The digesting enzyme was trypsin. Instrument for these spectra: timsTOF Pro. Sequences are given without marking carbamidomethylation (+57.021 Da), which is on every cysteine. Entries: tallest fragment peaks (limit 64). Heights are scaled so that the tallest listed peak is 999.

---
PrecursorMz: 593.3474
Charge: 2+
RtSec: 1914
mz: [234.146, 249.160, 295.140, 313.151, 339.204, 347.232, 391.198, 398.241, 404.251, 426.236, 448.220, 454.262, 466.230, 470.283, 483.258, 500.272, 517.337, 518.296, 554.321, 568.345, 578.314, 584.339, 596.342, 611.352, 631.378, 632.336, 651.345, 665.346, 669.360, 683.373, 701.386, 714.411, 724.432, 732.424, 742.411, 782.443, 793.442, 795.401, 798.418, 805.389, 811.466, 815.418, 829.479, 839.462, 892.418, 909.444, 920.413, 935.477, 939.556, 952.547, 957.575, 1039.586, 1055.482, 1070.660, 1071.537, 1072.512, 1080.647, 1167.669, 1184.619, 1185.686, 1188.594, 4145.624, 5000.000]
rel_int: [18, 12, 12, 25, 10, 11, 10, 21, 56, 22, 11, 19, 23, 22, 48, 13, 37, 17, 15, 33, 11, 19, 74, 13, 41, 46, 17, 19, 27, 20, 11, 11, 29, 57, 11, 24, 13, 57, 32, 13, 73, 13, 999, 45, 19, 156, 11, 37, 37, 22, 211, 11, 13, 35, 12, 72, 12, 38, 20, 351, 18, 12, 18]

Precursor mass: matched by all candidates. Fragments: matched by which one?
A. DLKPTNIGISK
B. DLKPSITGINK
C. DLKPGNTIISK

A, peptide DLKPTNIGISK.

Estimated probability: 0.99
Interpreted peaks: y2 at 234.146, int PTN-H2O at 295.140, int PTN at 313.151, b3-H2O at 339.204, y3 at 347.232, int NIGI at 398.241, y4 at 404.251, int PTNI at 426.236, b4 at 454.262, y9-H2O^2 at 470.283, int PTNIG at 483.258, y5 at 517.337, prec-H2O^2 at 584.339, int PTNIGI at 596.342, y6 at 631.378, b6-H2O at 651.345, b6 at 669.360, y7-H2O at 714.411, y7 at 732.424, b7 at 782.443, y8-H2O at 811.466, y8 at 829.479, b8 at 839.462, y9-H2O at 939.556, b9 at 952.547, y9 at 957.575, b10 at 1039.586, y10 at 1070.660, prec at 1185.686